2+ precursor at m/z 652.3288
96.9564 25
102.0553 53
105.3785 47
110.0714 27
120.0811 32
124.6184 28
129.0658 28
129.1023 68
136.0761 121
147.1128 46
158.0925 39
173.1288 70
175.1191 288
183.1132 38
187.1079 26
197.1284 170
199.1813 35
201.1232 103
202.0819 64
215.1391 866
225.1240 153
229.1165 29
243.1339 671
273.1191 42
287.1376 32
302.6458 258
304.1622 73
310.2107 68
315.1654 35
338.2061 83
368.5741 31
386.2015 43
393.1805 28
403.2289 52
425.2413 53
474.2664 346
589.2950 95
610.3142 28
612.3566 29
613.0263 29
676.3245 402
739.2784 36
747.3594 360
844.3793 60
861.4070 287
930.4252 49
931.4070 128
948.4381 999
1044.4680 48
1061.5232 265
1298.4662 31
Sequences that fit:
1. ELISNASDAVER | very strong
Modified residues: none
Calculated mass: 1302.6416 Da
Precursor error: +1.1 ppm
Bonds covered: 10 of 11
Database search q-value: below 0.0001
Protein match: Heat shock protein 75 kDa mitochondrial (EmuJ_000866600, A0A068Y8E6)
Protein positions: 89-100
Protein's organism: Echinococcus multilocularis
Neutral mass: 1302.643 Da
Stretches of unproven order: E1-L2
Explained peaks:
96.9564 25 n/a
102.0553 53 a1
105.3785 47 n/a
110.0714 27 n/a
120.0811 32 n/a
124.6184 28 n/a
129.0658 28 n/a
129.1023 68 n/a
136.0761 121 n/a
147.1128 46 n/a
158.0925 39 y1-NH3
173.1288 70 int. IS-CO
175.1191 288 y1
183.1132 38 int. IS-H2O
187.1079 26 n/a
197.1284 170 n/a
199.1813 35 n/a
201.1232 103 int. IS
202.0819 64 int. SN
215.1391 866 a2
225.1240 153 b2-H2O
229.1165 29 int. VE
243.1339 671 b2
273.1191 42 int. SNA
287.1376 32 y2-NH3
302.6458 258 n/a
304.1622 73 y2
310.2107 68 n/a
315.1654 35 int. ISN
338.2061 83 b3-H2O
368.5741 31 n/a
386.2015 43 y3-NH3
393.1805 28 n/a
403.2289 52 y3
425.2413 53 b4-H2O
474.2664 346 y4
589.2950 95 y5
610.3142 28 b6-H2O
612.3566 29 n/a
613.0263 29 n/a
676.3245 402 y6
739.2784 36 n/a
747.3594 360 y7
844.3793 60 y8-NH3
861.4070 287 y8
930.4252 49 y9-H2O
931.4070 128 y9-NH3
948.4381 999 y9
1044.4680 48 n/a
1061.5232 265 y10
1298.4662 31 n/a

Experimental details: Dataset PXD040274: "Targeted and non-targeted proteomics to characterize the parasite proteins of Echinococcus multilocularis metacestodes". Sample source (organism): Echinococcus multilocularis. Recorded for this sample: material: metacestode vesicle tissue; method: nanoLC C18, Q Exactive, data-dependent label-free. Digestion of the proteins employed trypsin. Precursor fragmentation: HCD.